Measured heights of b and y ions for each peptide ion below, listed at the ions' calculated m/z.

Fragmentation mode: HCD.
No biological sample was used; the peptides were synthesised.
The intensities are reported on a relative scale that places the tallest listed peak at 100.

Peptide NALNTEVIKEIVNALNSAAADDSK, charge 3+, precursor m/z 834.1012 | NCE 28
  picco 878.39 int. 100 "y9"
  picco 991.47 int. 47 "y10"
  picco 755.42 int. 47 "b14^2"
  picco 299.17 int. 46 "b3"
  picco 1101.57 int. 41 "y21^2"
  picco 764.34 int. 38 "y8"
  picco 186.09 int. 37 "b2"
  picco 1176.55 int. 35 "y12"
  picco 606.27 int. 30 "y6"
  picco 677.31 int. 28 "y7"
  picco 1112.59 int. 25 "b10"
  picco 1158.11 int. 22 "y22^2"
  picco 556.80 int. 21 "b10^2"
  picco 1062.51 int. 20 "y11"
  picco 1044.54 int. 20 "y20^2"
  picco 1225.68 int. 18 "b11"
  picco 535.24 int. 17 "y5"
  picco 234.14 int. 16 "y2"
  picco 1275.62 int. 15 "y13"
  picco 613.34 int. 13 "b11^2"
  picco 823.42 int. 13 "y16^2"
  picco 855.46 int. 13 "b8"
  picco 719.90 int. 12 "b13^2"
  picco 994.02 int. 12 "y19^2"
  picco 413.21 int. 12 "b4"
  picco 1324.75 int. 12 "b12"
  picco 929.50 int. 12 "y18^2"
  picco 662.88 int. 11 "b12^2"
  picco 464.20 int. 10 "y4"
  picco 742.37 int. 9 "b7"
  picco 349.17 int. 8 "y3"
  picco 879.97 int. 8 "y17^2"
  picco 514.26 int. 7 "b5"
  picco 643.30 int. 7 "b6"
  picco 912.50 int. 6 "b17^2"
  picco 496.24 int. 6 "y10^2"
  picco 147.11 int. 4 "y1"
  picco 588.78 int. 4 "y12^2"

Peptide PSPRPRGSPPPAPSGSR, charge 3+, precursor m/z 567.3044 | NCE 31
  picco 671.35 int. 100 "y7"
  picco 599.33 int. 74 "b12^2"
  picco 865.45 int. 67 "y9"
  picco 418.23 int. 64 "b8^2"
  picco 768.40 int. 56 "y8"
  picco 175.12 int. 55 "y1"
  picco 631.83 int. 47 "y13^2"
  picco 433.23 int. 44 "y9^2"
  picco 503.26 int. 44 "y5"
  picco 384.70 int. 27 "y8^2"
  picco 185.09 int. 26 "b2"
  picco 763.40 int. 20 "b16^2"
  picco 1009.51 int. 20 "y11"
  picco 719.88 int. 19 "b15^2"
  picco 346.20 int. 14 "b6^2"
  picco 758.41 int. 14 "y15^2"
  picco 374.71 int. 12 "b7^2"

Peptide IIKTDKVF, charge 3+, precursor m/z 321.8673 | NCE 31
  picco 166.09 int. 100 "y1"
  picco 609.32 int. 45 "y5"
  picco 737.42 int. 32 "y6"
  picco 393.25 int. 27 "y3"
  picco 369.21 int. 23 "y6^2"
  picco 508.28 int. 13 "y4"
  picco 265.15 int. 13 "y2"

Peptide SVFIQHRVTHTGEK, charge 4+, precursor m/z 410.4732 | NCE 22
  picco 484.93 int. 100 "y12^3"
  picco 596.81 int. 10 "y10^2"
  picco 187.11 int. 9 "b2"
  picco 435.91 int. 7 "y11^3"
  picco 436.24 int. 4 "b11^3"
  picco 653.85 int. 3 "b11^2"
  picco 532.78 int. 3 "y9^2"
  picco 517.95 int. 2 "y13^3"
  picco 653.35 int. 2 "y11^2"
  picco 398.21 int. 1 "y10^3"
  picco 147.11 int. 1 "y1"
  picco 434.22 int. 1 "y4"
  picco 464.25 int. 1 "y8^2"
  picco 334.18 int. 1 "b3"
  picco 571.28 int. 1 "y5"
  picco 217.62 int. 1 "y4^2"

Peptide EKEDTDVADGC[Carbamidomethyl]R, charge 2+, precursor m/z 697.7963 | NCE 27
  picco 1137.45 int. 100 "y10"
  picco 392.17 int. 60 "y3"
  picco 578.24 int. 58 "y5"
  picco 1008.41 int. 53 "y9"
  picco 893.38 int. 46 "y8"
  picco 792.33 int. 44 "y7"
  picco 677.30 int. 41 "y6"
  picco 633.27 int. 36 "y11^2"
  picco 507.20 int. 23 "y4"
  picco 387.19 int. 22 "b3"
  picco 502.21 int. 15 "b4"
  picco 1003.42 int. 13 "b9"
  picco 718.29 int. 13 "b6"
  picco 258.14 int. 12 "b2"
  picco 817.36 int. 8 "b7"
  picco 175.12 int. 6 "y1"
  picco 603.26 int. 4 "b5"
  picco 888.39 int. 3 "b8"
  picco 335.15 int. 1 "y2"
  picco 1220.47 int. 1 "b11"

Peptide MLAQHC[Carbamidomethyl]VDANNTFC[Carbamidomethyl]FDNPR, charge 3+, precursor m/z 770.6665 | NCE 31
  picco 808.34 int. 100 "y6"
  picco 955.41 int. 94 "y7"
  picco 955.41 int. 94 "b8"
  picco 648.31 int. 58 "y5"
  picco 386.21 int. 34 "y3"
  picco 501.24 int. 23 "y4"
  picco 1056.46 int. 21 "y8"
  picco 272.17 int. 21 "y2"
  picco 1026.45 int. 19 "b9"
  picco 1140.49 int. 18 "b10"
  picco 245.13 int. 14 "b2"
  picco 840.39 int. 12 "b7"
  picco 478.21 int. 11 "y7^2"
  picco 478.21 int. 11 "b8^2"
  picco 741.32 int. 9 "b6"
  picco 581.29 int. 9 "b5"
  picco 627.77 int. 8 "b11^2"
  picco 175.12 int. 8 "y1"
  picco 404.67 int. 7 "y6^2"
  picco 678.29 int. 7 "y11^2"
  picco 678.30 int. 7 "b12^2"
  picco 1254.54 int. 6 "b11"
  picco 316.17 int. 4 "b3"
  picco 933.89 int. 4 "y15^2"
  picco 513.73 int. 4 "b9^2"

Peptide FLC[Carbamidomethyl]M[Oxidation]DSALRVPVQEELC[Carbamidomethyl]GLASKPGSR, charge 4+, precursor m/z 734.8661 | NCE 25
  picco 261.16 int. 100 "b2"
  picco 864.44 int. 51 "y16^2"
  picco 416.23 int. 48 "y4"
  picco 421.19 int. 38 "b3"
  picco 752.07 int. 34 "y21^3"
  picco 790.41 int. 34 "y22^3"
  picco 605.29 int. 31 "b10^2"
  picco 702.39 int. 29 "y7"
  picco 839.42 int. 28 "y23^3"
  picco 766.38 int. 26 "y14^2"
  picco 767.38 int. 24 "b13^2"
  picco 631.35 int. 24 "y6"
  picco 555.76 int. 20 "b9^2"
  picco 699.38 int. 18 "y19^3"
  picco 723.06 int. 13 "y20^3"
  picco 573.31 int. 12 "y11^2"
  picco 516.77 int. 12 "y10^2"
  picco 661.69 int. 11 "y18^3"
  picco 576.63 int. 10 "y16^3"
  picco 1032.53 int. 9 "y10"
  picco 930.46 int. 9 "y25^3"
  picco 637.83 int. 9 "y12^2"
  picco 175.12 int. 9 "y1"
  picco 653.82 int. 9 "b11^2"
  picco 436.75 int. 8 "y9^2"
  picco 815.91 int. 8 "y15^2"
  picco 831.90 int. 8 "b14^2"
  picco 351.70 int. 7 "y7^2"
  picco 544.32 int. 6 "y5"
  picco 408.24 int. 5 "y8^2"